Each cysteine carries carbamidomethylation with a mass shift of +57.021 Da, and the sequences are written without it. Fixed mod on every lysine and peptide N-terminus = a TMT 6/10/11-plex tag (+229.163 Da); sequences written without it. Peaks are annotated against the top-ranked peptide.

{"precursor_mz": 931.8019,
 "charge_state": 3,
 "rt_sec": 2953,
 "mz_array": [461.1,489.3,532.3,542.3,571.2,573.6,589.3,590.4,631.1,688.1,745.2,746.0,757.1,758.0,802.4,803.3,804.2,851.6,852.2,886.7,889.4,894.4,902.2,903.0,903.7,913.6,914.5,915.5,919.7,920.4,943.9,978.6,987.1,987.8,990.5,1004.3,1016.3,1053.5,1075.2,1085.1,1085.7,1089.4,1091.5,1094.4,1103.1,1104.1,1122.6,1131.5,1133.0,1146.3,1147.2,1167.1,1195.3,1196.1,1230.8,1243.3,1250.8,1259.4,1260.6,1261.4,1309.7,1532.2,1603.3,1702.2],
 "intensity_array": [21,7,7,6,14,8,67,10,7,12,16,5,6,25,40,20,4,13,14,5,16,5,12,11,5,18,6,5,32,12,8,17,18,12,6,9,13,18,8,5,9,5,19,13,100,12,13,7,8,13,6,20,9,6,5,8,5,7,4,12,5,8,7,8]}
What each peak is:
1103.1  b(26)++
589.3  y(7)
802.4  y(10) or b(19)++
758.0  b(18)-H2O++
461.1  y(5)
1167.1  b(28)++
1091.5  y(13)
1053.5  b(25)++
889.4  y(11)
745.2  y(9)
571.2  y(7)-H2O
852.2  b(20)++
1146.3  b(12)
1122.6  b(27)-H2O++
1261.4  y(15)
688.1  y(8) or b(16)++
902.2  b(21)++
590.4  y(7) M+1
1004.3  b(10)
1195.3  b(29)++
943.9  b(22)-H2O++
1075.2  b(11)
532.3  y(6)
489.3  b(3)
1131.5  b(27)++
1259.4  b(31)++
1147.2  b(12) M+1
990.5  y(12)
746.0  y(9) M+1
Call: STAGTGASAAAAGGGGSAAVTTSGGVGAGAGTR 99%
Chemical formula: C108[13C]4H190N37[15N]O45 | Monoisotopic mass: 2792.3852 Da | Precursor error: -0.5 ppm | Share of listed intensity explained: 61% | Backbone bonds with an ion: 15 of 32 | Protein: Arf-GAP with GTPase, ANK repeat and PH domain-containing protein 2 (Agap2, Q3UHD9) | Taxon: Mus musculus | Observed mass: 2792.384 Da

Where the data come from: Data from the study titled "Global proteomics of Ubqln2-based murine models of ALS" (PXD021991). Organisms in this study: Homo sapiens and Mus musculus. Recorded for this sample: material: hippocampus; tmt channels: Ubqln2 knockout and wild type littermates mixed; method: TMT10-plex SPS-MS3, Orbitrap Fusion; fraction: 10. Enzymatic digestion was performed using trypsin. Precursors were fragmented using CID. Fragment tolerance: 0.5 m/z.